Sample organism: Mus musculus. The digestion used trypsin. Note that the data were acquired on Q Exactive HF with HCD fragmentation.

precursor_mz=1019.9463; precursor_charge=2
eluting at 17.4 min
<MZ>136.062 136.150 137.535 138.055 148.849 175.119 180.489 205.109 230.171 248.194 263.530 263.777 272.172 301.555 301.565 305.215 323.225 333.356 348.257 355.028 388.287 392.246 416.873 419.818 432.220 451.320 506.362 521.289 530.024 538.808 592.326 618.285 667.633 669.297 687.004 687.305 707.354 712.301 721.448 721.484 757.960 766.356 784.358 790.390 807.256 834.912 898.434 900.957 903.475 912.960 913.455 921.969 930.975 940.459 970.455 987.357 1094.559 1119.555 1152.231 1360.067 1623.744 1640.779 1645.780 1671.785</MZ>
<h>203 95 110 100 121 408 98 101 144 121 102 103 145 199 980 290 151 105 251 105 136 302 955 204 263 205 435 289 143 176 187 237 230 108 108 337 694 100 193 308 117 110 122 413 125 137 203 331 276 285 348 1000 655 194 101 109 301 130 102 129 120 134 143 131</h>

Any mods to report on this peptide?
Yes, the peptide has a TMTpro tag on the N-terminus, phosphorylation on T5 and phosphorylation on S9.

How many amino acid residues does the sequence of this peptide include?
The peptide has 14 residues.

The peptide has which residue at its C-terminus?
R, arginine.

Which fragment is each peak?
{"175.119": "y1", "432.220": "y3", "618.285": "y5", "392.246": "b1", "521.289": "b2", "592.326": "b3", "707.354": "b4", "687.305": "y6-H3PO4", "940.459": "y8-H3PO4", "790.390": "b5-H3PO4", "903.475": "b6-H3PO4", "305.215": "whole tag"}

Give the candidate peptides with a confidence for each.
[TMTpro]-SEADT[Phospho]LPRS[Phospho]GEQER (near certain, 99%)

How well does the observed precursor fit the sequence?
From the calculated m/z, 1019.9438, an error of +2.5 ppm follows.

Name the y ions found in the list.
y1, y3 and y5.